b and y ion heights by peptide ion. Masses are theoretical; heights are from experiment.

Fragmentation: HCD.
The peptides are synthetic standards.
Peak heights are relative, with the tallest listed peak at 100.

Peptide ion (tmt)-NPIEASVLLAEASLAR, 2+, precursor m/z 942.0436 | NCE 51
  1200.695,2 y12
  1053.614,2 b8
  1042.625,2 y10
  940.530,8 b7
  841.462,22 b6
  830.473,3 y8
  754.430,18 b5
  717.389,3 y7
  683.393,28 b4
  646.352,2 y6
  554.350,20 b3
  517.309,15 y5
  446.272,6 y4
  441.266,28 b2
  359.240,4 y3
  344.213,100 b1
  246.156,10 y2
  175.119,55 y1

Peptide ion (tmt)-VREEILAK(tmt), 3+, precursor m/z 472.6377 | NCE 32
  1040.630,3 b7
  969.593,4 b6
  931.566,2 y6
  856.509,11 b5
  802.524,5 y5
  743.425,13 b4
  673.481,17 y4
  614.382,2 b3
  560.397,56 y3
  520.819,11 b7++
  485.300,37 b6++
  447.313,100 y2
  428.758,33 b5++
  376.276,52 y1
  372.216,73 b4++
  307.695,27 b3++
  280.702,4 y3++
  243.174,2 b2++
  224.160,2 y2++

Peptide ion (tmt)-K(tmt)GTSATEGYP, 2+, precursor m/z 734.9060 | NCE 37
  1353.741,2 b9
  1190.678,10 b8
  1133.657,4 b7
  1004.614,2 b6
  903.566,3 b5
  832.529,2 b4
  745.497,1 b3
  677.374,15 b9++
  595.843,100 b8++
  587.428,4 b1
  567.332,38 b7++
  502.811,17 b6++
  452.287,10 b5++
  279.134,4 y2
  116.071,18 y1

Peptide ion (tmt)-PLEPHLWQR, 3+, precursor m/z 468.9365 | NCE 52
  836.453,2 y6
  739.400,3 y5
  666.402,7 b4
  602.341,29 y4
  569.350,60 b3
  489.257,28 y3
  440.307,100 b2
  402.234,1 b5++
  370.204,2 y5++
  327.223,18 b1
  303.178,18 y2
  175.119,81 y1

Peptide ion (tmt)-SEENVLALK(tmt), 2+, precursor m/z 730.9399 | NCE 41
  1144.677,1 y8
  1085.604,5 b8
  1015.635,2 y7
  972.520,25 b7
  901.483,39 b6
  886.592,5 y6
  788.399,60 b5
  772.549,4 y5
  689.330,100 b4
  673.481,24 y4
  575.287,37 b3
  560.397,30 y3
  489.360,27 y2
  446.245,29 b2
  376.276,45 y1
  317.202,22 b1

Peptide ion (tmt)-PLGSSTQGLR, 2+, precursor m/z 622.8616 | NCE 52
  918.500,2 y9
  900.499,3 b7
  805.416,6 y8
  772.440,5 b6
  671.393,13 b5
  661.363,3 y6
  584.361,21 b4
  574.331,4 y5
  497.328,33 b3
  473.283,8 y4
  440.307,27 b2
  345.224,13 y3
  327.223,4 b1
  288.203,7 y2
  175.119,100 y1

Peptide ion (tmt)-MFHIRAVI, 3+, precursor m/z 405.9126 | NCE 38
  855.520,3 y7
  758.422,4 b4
  708.452,10 y6
  645.338,30 b3
  571.393,53 y5
  542.818,4 b7++
  508.279,92 b2
  493.284,20 b6++
  458.309,39 y4
  457.765,82 b5++
  428.264,2 y7++
  379.715,5 b4++
  361.211,100 b1
  354.729,7 y6++
  323.173,31 b3++
  231.170,5 y2
  132.102,21 y1

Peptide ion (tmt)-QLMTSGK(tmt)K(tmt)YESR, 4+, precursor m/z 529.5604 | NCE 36
  879.503,10 y11++
  822.961,6 y10++
  757.441,5 y9++
  706.917,4 y8++
  703.401,2 b4
  647.708,29 b11+++
  618.697,100 b10+++
  602.860,2 b7++
  602.353,8 b3
  586.671,13 y11+++
  575.683,6 b9+++
  554.257,2 y4
  548.976,8 y10+++
  521.328,10 b8+++
  505.296,4 y9+++
  471.614,4 y8+++
  471.313,25 b2
  442.603,2 y7+++
  391.194,1 y3
  358.229,22 b1
  262.151,86 y2
  175.119,22 y1

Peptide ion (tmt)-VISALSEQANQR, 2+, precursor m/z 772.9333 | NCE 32
  1370.748,10 b11
  1242.689,8 b10
  1216.628,94 y11
  1128.646,12 b9
  1103.544,70 y10
  1057.609,16 b8
  1016.512,21 y9
  945.475,23 y8
  929.551,23 b7
  832.391,27 y7
  800.508,19 b6
  745.359,7 y6
  713.476,36 b5
  616.316,31 y5
  600.392,31 b4
  529.355,24 b3
  488.258,7 y4
  442.323,48 b2
  417.220,5 y3
  329.239,100 b1
  303.178,6 y2
  175.119,23 y1